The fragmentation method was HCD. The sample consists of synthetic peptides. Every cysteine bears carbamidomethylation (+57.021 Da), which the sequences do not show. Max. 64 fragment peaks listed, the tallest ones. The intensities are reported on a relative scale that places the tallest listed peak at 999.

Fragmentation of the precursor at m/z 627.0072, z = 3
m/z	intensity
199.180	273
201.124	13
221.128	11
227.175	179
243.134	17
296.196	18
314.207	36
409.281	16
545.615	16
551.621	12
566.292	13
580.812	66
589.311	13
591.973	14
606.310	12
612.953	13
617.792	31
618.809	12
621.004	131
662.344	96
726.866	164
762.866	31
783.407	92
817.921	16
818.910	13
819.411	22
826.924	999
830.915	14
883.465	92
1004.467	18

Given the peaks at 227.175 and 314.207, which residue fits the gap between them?
A residue mass of 87.032, that of serine (S), matches the observed gap of 87.032.

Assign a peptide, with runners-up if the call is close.
* LLSLEYPRNNIEYVR	very high, 99%

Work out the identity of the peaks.
199.180 (a2) | 201.124 (int(LS)) | 227.175 (b2) | 243.134 (int(LE)) | 296.196 (b3-H2O) | 314.207 (b3) | 409.281 (b4-H2O) | 551.621 (y13^3) | 566.292 (y4) | 580.812 (y9^2) | 589.311 (y14^3) | 621.004 (p-H2O^3) | 662.344 (y10^2) | 726.866 (y11^2) | 783.407 (y12^2) | 817.921 (y13-H2O^2) | 826.924 (y13^2) | 883.465 (y14^2)